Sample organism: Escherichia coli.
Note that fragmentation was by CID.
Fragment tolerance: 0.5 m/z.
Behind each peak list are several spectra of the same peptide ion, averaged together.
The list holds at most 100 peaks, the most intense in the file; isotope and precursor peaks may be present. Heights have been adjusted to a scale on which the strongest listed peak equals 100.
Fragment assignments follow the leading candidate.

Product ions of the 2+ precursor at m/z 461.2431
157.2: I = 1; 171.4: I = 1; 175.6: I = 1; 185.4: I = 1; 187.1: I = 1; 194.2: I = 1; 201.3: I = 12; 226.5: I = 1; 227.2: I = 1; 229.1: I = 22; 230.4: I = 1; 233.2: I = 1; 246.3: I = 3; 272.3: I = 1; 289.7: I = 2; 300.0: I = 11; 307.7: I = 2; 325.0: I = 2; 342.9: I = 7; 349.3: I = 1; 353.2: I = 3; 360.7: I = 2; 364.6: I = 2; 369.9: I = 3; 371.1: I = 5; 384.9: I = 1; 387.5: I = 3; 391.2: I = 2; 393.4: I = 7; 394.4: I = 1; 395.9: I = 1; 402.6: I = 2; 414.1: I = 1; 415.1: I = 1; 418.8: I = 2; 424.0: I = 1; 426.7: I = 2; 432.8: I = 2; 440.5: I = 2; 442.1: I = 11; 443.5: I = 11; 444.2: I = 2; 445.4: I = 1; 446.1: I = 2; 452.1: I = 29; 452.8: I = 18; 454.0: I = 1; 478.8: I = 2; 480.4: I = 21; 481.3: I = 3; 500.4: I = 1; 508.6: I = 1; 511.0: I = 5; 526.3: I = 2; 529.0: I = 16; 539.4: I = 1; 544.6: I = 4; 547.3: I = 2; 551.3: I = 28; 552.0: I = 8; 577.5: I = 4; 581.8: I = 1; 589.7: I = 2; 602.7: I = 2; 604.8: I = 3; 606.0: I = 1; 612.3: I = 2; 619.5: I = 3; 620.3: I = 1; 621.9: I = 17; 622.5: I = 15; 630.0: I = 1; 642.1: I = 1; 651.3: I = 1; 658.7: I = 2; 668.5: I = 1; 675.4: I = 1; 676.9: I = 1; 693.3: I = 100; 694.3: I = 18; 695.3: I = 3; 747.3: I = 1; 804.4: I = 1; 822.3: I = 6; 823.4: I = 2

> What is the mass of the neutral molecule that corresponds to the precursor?
Neutral mass: 920.472 Da; formula: (m/z − 1.00728) × 2.

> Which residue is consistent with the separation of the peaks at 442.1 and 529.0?
Gap 86.9: serine (S), residue mass 87.0.

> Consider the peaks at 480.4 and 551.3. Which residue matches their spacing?
The gap comes to 70.9. The residue that fits is alanine (A), residue mass 71.0.

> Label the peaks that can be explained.
693.3 y7 | 452.1 precursor-H2O 2+ | 551.3 y5 | 229.1 b2 | 480.4 y4 | 694.3 y7 iso1 | 529.0 b6 | 622.5 y6 | 442.1 b5 | 300.0 b3 | 822.3 y8 | 371.1 b4 | 353.2 b4-H2O | 481.3 y4 iso1 | 823.4 y8 iso1

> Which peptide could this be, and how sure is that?
1. VEAAASFAR, 0.99